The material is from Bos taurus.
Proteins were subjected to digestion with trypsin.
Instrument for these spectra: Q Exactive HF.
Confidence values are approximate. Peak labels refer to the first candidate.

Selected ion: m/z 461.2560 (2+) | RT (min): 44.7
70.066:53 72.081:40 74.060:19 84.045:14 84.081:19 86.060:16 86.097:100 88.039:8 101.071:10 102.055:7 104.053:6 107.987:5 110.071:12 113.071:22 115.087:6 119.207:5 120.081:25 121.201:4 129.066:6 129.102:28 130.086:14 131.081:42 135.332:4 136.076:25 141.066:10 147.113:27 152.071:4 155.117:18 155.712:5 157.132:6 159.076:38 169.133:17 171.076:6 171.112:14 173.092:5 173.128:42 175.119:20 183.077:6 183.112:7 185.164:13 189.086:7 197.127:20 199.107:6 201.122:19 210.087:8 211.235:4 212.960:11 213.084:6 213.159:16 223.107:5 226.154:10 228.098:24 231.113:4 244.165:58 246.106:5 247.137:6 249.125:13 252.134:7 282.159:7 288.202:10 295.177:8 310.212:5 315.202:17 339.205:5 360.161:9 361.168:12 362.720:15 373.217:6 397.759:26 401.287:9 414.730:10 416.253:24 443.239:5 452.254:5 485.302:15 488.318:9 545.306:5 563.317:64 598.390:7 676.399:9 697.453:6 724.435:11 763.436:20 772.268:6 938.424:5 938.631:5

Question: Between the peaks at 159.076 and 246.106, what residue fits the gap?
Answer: The interval measures 87.030 and matches serine (S), residue mass 87.032.

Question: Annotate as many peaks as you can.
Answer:
* 70.066 = immonium P
* 74.060 = immonium T
* 84.081 = immonium K-NH3
* 86.097 = immonium L/I
* 120.081 = immonium F
* 129.102 = y1-H2O
* 130.086 = y1-NH3
* 131.081 = a2
* 141.066 = b2-H2O
* 147.113 = y1
* 159.076 = b2
* 171.076 = internal TS-H2O
* 173.092 = internal TA
* 173.128 = internal SI-CO
* 183.112 = internal SI-H2O
* 189.086 = internal TS
* 201.122 = internal SI
* 226.154 = y2-H2O
* 228.098 = b3-H2O
* 231.113 = internal FT-H2O
* 244.165 = y2
* 246.106 = b3
* 249.125 = internal FT
* 282.159 = y5(2+)
* 315.202 = y3
* 373.217 = y7-H2O(2+)
* 416.253 = y4
* 452.254 = p-H2O(2+)
* 545.306 = y5-H2O
* 563.317 = y5
* 676.399 = y6
* 763.436 = y7

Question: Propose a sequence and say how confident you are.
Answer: GTSIFTAPK, very strong, 99%

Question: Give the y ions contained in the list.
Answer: y1, y2, y3, y4, y5, y6 and y7.

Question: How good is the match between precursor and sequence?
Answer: The expected m/z is 461.2556, making the error +0.8 ppm.

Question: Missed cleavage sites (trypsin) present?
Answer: None.